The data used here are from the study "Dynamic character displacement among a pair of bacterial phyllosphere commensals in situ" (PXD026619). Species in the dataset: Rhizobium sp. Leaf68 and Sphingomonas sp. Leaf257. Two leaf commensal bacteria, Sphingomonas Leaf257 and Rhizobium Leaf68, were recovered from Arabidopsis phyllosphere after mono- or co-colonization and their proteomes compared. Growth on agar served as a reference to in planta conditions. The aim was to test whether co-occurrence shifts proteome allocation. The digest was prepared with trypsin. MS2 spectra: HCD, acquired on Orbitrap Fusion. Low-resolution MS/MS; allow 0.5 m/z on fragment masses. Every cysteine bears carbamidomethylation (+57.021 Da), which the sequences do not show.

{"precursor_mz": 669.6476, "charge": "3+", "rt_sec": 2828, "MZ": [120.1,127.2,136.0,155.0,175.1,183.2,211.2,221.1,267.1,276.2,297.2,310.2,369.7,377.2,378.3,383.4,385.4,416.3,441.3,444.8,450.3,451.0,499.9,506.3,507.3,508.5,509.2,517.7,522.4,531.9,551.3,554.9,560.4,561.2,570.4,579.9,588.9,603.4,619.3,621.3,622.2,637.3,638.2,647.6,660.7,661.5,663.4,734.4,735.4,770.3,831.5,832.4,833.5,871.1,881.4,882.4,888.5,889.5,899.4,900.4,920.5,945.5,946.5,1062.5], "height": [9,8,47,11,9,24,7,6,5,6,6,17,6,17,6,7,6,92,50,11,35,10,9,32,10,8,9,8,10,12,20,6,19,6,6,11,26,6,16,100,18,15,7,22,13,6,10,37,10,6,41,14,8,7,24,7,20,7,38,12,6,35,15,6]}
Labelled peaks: 621.3 y5+, 416.3 y7++, 136.0 immonium Y, 831.5 y7+, 899.4 b7+, 734.4 y6+, 945.5 y9+, 450.3 b7++, 506.3 y4+, 588.9 b10++, 881.4 b7-H2O+, 888.5 y8+, 551.3 b9-H2O++, 560.4 b9++, 622.2 y5+ isotope, 377.2 y3+, 619.3 b5-H2O+, 637.3 b5+ or b11++, 946.5 y9+ isotope, 832.4 y7+ isotope, 900.4 b7+ isotope, 531.9 b8++, 444.8 y8++, 579.9 b10-H2O++, 507.3 y4+ isotope, 522.4 b4+, 735.4 y6+ isotope, 120.1 immonium F, 175.1 y1+, 889.5 y8+ isotope, 871.1 y15++, 378.3 y3+ isotope, 276.2 y2+, 1062.5 b8+, 554.9 y10++, 267.1 b2+
First choice: EHRVDFDYGGPIDETTR [secure]
Formula: C86H127N25O31 | Monoisotopic mass: 2005.9130 Da | Share of listed intensity explained: 73% | Bond coverage: 12 of 16 | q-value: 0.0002 | Observed mass: 2005.921 Da | Stretches of unproven order: E1-H2, R3-V4, D5-D7